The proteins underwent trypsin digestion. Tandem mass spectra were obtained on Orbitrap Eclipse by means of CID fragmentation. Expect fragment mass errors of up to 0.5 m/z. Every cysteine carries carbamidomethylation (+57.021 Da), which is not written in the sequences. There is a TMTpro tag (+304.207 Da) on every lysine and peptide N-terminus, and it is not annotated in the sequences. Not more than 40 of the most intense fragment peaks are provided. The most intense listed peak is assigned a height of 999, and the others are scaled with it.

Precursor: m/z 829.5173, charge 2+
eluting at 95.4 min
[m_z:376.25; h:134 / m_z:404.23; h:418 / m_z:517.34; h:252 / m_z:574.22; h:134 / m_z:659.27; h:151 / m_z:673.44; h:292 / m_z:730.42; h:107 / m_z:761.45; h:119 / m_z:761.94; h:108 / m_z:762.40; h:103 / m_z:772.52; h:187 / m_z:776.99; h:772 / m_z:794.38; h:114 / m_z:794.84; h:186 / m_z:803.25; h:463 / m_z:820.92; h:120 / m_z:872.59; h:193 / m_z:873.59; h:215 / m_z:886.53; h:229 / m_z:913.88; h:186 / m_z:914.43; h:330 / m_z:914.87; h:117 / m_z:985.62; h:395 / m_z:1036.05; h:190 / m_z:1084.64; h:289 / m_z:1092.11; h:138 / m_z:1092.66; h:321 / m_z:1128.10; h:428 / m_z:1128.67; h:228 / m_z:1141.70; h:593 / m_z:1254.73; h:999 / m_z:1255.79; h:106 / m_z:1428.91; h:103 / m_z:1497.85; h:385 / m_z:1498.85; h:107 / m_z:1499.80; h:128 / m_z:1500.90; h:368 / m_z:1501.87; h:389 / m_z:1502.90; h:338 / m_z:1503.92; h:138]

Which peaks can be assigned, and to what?
a1: 376.25
b1: 404.23
y5 or b2: 517.34
y6: 574.22
b4 or y7: 673.44
b5 or y8: 772.52
y9 or b6: 886.53
y10: 985.62
y11: 1084.64
y12: 1141.70
y13: 1254.73
y13 isotope: 1255.79

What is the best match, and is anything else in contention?
- VLGVVNVVGSAIAR | almost certain, 99%

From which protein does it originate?
Glutamine--fructose-6-phosphate aminotransferase [isomerizing] (glmS, A0ABY3WT62), residues 376 to 389.

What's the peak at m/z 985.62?
For m/z 985.62, the assignment is y10: the last 10 residues (VNVVGSAIAR), charge 1+.

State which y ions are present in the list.
y6, y10, y11, y12 and y13.

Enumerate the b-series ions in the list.
b1.